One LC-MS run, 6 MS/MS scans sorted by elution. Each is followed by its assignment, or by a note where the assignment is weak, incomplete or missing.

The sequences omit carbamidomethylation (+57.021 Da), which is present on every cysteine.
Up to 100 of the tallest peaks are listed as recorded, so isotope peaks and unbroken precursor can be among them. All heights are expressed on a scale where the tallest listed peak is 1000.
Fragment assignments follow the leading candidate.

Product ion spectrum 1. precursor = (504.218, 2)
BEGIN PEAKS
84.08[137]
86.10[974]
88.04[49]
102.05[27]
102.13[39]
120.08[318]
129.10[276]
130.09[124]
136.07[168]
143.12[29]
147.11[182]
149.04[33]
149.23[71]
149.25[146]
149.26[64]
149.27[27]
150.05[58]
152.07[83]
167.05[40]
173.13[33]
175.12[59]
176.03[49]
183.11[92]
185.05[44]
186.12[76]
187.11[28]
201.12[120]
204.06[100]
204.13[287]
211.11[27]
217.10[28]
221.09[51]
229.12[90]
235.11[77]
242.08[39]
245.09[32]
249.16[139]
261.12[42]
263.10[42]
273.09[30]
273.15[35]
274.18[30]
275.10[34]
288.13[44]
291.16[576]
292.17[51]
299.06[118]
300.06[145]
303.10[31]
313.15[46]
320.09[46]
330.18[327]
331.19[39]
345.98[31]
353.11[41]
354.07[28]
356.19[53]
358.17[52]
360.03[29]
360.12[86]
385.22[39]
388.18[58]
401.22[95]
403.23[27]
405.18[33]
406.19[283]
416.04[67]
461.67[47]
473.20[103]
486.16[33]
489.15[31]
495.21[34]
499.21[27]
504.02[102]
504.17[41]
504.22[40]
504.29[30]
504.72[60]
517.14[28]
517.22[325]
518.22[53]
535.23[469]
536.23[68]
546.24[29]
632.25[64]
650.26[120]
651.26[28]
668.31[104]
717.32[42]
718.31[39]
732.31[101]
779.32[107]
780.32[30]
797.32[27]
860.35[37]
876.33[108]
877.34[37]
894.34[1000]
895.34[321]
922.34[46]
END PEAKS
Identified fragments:
imm K-NH3: 84.08
imm L/I: 86.10
imm D: 88.04
imm E: 102.05
imm F: 120.08
y1-H2O: 129.10
y1-NH3: 130.09
y1: 147.11
a2: 183.11
y2-H2O: 186.12
y2-NH3: 187.11
y2: 204.13
b2: 211.11
int(FD-CO): 235.11
int(FD): 263.10
y3-H2O: 273.15
y3: 291.16
y3 M+1: 292.17
a3: 330.18
b3: 358.17
int(D(-h2o)FD): 360.12
y4-H2O: 388.18
y4: 406.19
b4: 473.20
precursor-H2O^2: 495.21
precursor^2: 504.22
y5-H2O: 517.22
y5-H2O M+1: 518.22
y5: 535.23
y5 M+1: 536.23
y6-H2O: 632.25
y6: 650.26
y7-H2O: 779.32
y7-H2O M+1: 780.32
y7: 797.32
y8-H2O: 876.33
y8-H2O M+1: 877.34
y8: 894.34
y8 M+1: 895.34
Likeliest peptide: LD(-h2o)FDEDSGK [possible]; else LDFD(-h2o)EDSGK [unlikely]; else LDFDE(-h2o)DSGK [unlikely]

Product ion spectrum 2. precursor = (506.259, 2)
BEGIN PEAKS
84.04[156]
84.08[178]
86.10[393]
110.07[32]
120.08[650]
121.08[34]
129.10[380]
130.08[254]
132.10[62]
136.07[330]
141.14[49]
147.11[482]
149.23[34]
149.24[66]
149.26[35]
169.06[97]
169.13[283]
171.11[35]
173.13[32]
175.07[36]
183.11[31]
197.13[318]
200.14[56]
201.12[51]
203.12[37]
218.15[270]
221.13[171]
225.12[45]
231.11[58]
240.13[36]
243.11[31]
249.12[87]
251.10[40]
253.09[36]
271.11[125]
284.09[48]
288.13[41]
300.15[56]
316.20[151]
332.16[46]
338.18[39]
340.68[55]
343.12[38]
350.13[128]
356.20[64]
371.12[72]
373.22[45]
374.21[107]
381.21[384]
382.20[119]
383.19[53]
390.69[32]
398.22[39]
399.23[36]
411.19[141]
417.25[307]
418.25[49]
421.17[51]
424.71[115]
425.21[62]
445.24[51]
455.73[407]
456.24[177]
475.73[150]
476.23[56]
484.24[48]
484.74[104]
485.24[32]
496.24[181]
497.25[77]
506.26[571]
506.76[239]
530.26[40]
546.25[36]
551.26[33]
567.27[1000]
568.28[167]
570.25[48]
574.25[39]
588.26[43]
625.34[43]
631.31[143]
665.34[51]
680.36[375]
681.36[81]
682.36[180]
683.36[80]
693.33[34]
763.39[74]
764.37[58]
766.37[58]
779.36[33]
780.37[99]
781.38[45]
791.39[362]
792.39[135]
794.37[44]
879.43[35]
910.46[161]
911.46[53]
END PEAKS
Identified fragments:
imm K-NH3: 84.08
imm L/I: 86.10
imm F: 120.08
imm F M+1: 121.08
y1-H2O: 129.10
y1-NH3: 130.08
imm Y: 136.07
y1: 147.11
int(T(-h2o)I-CO): 169.13
int(T(-h2o)I): 197.13
y2-H2O: 200.14
y2-NH3: 201.12
y2: 218.15
a2: 221.13
b2-H2O: 231.11
b2: 249.12
int(IAD): 300.15
b3: 332.16
y6^2: 340.68
int(ADY): 350.13
y3: 381.21
y7^2: 382.20
int(T(-h2o)IAD): 383.19
a4: 417.25
a4 M+1: 418.25
int(ADYA): 421.17
b4: 445.24
y8^2: 455.73
y8^2 M+1: 456.24
y4: 496.24
precursor^2: 506.26
precursor^2 M+1: 506.76
y5: 567.27
y5 M+1: 568.28
b6: 631.31
y6: 680.36
y6 M+1: 681.36
y7: 763.39
a7: 766.37
b7: 794.37
y8: 910.46
y8 M+1: 911.46
Likeliest peptide: TFT(-h2o)IADYAK [probable]

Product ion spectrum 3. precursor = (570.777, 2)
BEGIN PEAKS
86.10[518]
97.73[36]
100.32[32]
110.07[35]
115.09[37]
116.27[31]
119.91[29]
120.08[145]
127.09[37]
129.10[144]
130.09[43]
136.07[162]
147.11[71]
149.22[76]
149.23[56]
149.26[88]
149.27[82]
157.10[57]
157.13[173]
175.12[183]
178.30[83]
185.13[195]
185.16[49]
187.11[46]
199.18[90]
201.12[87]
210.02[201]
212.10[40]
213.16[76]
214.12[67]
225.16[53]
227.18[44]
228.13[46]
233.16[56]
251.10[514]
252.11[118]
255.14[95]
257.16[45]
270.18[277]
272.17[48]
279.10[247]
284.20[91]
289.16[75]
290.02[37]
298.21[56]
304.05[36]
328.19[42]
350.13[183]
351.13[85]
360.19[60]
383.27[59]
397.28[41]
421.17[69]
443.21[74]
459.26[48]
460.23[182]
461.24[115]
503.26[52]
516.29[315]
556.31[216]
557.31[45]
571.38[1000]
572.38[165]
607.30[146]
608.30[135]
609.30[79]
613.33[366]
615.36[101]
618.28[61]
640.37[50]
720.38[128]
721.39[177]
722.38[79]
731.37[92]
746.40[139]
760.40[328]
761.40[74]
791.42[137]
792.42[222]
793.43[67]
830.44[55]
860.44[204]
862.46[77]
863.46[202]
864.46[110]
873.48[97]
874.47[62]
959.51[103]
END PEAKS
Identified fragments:
imm L/I: 86.10
imm F: 120.08
imm Y: 136.07
y1: 175.12
a2: 251.10
a2 M+1: 252.11
b2: 279.10
b3: 350.13
b3 M+1: 351.13
b4: 421.17
y4-NH3: 443.21
y4: 460.23
y4 M+1: 461.24
y5: 607.30
y6: 720.38
y7: 791.42
y8: 862.46
Likeliest peptide: DYAALFPGMR [confident]

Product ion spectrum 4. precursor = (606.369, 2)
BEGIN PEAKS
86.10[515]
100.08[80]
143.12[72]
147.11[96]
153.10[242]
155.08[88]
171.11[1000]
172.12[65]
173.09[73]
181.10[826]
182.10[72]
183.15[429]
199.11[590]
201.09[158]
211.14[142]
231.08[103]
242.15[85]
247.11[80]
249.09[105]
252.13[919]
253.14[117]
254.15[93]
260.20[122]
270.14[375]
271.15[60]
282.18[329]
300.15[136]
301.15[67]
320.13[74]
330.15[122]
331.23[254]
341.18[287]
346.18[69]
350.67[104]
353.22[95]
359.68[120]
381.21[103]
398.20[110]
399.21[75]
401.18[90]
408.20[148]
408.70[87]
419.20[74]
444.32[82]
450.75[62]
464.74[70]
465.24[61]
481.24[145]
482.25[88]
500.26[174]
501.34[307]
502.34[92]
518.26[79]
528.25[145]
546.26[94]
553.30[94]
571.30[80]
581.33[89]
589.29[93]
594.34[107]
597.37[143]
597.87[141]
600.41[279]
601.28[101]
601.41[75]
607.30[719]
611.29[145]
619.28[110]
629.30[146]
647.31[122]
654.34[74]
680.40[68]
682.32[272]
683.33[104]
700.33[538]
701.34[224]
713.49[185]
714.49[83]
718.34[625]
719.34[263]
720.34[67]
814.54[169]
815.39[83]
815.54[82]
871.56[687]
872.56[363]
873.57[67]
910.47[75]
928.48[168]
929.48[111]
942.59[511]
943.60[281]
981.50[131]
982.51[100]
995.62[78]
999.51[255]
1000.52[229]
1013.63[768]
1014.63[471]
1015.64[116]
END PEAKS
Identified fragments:
imm L/I: 86.10
y1: 147.11
int(TA-H2O): 155.08
a2: 171.11
a2 M+1: 172.12
int(TA): 173.09
b2-H2O: 181.10
b2-H2O M+1: 182.10
b2: 199.11
a3: 242.15
b3-H2O: 252.13
b3-H2O M+1: 253.14
y2: 260.20
b3: 270.14
b3 M+1: 271.15
y3: 331.23
b4: 341.18
b5: 398.20
y4: 444.32
b6-H2O: 481.24
y5: 501.34
y5 M+1: 502.34
precursor-H2O^2: 597.37
precursor-H2O^2 M+1: 597.87
y6: 600.41
y6 M+1: 601.41
y7: 713.49
y7 M+1: 714.49
y8: 814.54
y8 M+1: 815.54
y9: 871.56
y9 M+1: 872.56
y9 M+2: 873.57
y10: 942.59
y10 M+1: 943.60
y11-H2O: 995.62
y11: 1013.63
y11 M+1: 1014.63
y11 M+2: 1015.64
Likeliest peptide: (+26)-ATAAGTIVGIALK [probable]

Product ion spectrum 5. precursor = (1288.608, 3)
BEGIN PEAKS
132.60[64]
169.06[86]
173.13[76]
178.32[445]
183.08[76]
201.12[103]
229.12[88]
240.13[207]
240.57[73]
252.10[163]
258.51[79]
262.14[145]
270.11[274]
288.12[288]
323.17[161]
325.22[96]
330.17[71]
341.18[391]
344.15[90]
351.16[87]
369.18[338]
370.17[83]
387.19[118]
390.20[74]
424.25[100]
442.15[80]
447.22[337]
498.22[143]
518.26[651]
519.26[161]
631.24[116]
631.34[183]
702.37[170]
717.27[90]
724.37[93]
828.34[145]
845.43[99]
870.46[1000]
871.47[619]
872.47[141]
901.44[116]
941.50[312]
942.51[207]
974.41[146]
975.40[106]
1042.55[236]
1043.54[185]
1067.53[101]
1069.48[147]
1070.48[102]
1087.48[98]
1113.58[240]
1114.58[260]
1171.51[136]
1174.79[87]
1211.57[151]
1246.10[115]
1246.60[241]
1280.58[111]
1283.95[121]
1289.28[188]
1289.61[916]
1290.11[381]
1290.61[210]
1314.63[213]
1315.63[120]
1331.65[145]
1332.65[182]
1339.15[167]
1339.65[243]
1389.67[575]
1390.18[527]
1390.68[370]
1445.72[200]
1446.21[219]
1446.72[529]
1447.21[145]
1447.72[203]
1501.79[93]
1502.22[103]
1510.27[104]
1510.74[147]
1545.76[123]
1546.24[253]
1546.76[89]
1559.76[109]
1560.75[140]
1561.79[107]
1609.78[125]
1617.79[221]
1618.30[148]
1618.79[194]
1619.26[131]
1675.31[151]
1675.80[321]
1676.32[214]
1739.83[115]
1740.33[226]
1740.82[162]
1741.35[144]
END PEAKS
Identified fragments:
b2-H2O: 169.06
int(TV-CO): 173.13
int(TV): 201.12
int(VE): 229.12
int(APA): 240.13
y2: 262.14
b3-H2O: 270.11
b3: 288.12
int(TVE): 330.17
int(ATAP): 341.18
int(VED): 344.15
b4-H2O: 369.18
b4: 387.19
y3: 390.20
int(PAAIA): 424.25
y4: 447.22
b5-H2O: 498.22
y5: 518.26
y5 M+1: 519.26
y6: 631.34
y7: 702.37
b9-H2O: 828.34
y9: 870.46
y9 M+1: 871.47
y9 M+2: 872.47
y10: 941.50
y10 M+1: 942.51
b10: 974.41
y11: 1042.55
y11 M+1: 1043.54
b11-H2O: 1069.48
b11-H2O M+1: 1070.48
b11: 1087.48
y12: 1113.58
y12 M+1: 1114.58
b12-NH3: 1171.51
y13-NH3: 1314.63
y13-NH3 M+1: 1315.63
y13: 1331.65
y13 M+1: 1332.65
y28^2: 1445.72
y28^2 M+1: 1446.21
y28^2 M+2: 1446.72
y28^2 M+3: 1447.21
y15: 1559.76
Likeliest peptide: EGTVEDGSAQITVSASAESDEIKDLW(diox)ATAPAAIAGQDK [possible]

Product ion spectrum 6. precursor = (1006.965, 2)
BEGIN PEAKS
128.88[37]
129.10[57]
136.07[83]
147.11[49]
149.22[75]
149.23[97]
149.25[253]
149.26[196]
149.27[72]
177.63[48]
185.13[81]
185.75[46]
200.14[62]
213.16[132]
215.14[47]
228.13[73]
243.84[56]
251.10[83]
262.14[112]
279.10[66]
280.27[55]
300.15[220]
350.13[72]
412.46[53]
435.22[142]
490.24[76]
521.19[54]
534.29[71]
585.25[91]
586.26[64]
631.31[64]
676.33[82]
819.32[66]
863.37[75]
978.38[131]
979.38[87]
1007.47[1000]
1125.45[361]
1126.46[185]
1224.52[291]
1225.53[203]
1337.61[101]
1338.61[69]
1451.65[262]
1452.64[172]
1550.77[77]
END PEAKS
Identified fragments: no ion series assigned
Likeliest peptide: unassigned

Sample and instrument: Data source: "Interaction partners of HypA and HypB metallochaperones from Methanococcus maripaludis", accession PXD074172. Sample organism: Methanococcus maripaludis. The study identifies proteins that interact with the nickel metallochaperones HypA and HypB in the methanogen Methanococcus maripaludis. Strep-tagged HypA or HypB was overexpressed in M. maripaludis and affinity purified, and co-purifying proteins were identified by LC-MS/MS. Strep-tagged bait proteins purified on Strep-Tactin resin; bait-containing fractions combined and processed (some as gel bands); LC-MS/MS on Orbitrap Fusion Lumos. Digest: trypsin. MS used: Orbitrap Fusion Lumos.